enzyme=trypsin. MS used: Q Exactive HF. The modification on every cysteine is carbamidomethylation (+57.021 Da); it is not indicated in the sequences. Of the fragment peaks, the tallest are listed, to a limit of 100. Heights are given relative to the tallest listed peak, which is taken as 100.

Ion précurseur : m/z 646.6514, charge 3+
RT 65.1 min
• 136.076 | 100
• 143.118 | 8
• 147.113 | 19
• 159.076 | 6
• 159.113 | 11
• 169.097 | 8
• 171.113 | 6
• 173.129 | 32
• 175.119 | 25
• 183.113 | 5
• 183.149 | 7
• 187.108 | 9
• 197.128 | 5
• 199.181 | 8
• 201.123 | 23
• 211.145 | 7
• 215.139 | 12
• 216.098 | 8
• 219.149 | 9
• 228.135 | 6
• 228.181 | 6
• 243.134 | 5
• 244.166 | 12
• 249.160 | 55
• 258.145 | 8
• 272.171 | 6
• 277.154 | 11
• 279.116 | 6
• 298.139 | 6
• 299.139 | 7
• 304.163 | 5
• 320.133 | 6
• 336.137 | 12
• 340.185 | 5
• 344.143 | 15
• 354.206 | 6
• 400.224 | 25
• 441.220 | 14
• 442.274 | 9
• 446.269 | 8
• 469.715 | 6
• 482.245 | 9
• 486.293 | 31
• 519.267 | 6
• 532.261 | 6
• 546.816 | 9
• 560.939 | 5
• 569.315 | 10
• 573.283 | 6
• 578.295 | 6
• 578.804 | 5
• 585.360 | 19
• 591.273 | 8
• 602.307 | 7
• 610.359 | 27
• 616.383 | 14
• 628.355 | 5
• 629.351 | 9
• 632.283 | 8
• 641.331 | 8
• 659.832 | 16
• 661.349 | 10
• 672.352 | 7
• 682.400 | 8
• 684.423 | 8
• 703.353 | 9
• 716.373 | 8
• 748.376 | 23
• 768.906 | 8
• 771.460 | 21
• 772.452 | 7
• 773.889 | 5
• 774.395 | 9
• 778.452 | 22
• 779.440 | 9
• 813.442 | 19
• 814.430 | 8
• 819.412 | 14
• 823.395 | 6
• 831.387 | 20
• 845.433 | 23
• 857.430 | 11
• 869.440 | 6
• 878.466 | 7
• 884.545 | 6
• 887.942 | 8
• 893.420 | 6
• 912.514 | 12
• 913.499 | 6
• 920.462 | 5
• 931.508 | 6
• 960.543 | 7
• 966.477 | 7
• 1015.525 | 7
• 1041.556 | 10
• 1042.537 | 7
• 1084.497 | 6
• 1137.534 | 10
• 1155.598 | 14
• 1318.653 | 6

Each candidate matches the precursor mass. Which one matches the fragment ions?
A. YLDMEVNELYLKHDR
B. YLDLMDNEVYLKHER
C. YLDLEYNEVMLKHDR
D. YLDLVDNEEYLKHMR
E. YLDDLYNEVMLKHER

(E)

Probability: 99%
Ions assigned: 175.119 is y1; 304.163 is y2; 441.220 is y3; 569.315 is y4; 682.400 is y5; 813.442 is y6; 912.514 is y7; 1041.556 is y8; 1155.598 is y9; 578.295 is y9^2; 1318.653 is y10; 659.832 is y10^2; 716.373 is y11^2; 773.889 is y12^2; 887.942 is y14^2; 277.154 is b2; 249.160 is a2; 344.143 is internal LDD; 136.076 is imm Y; 774.395 is y12^2 M+1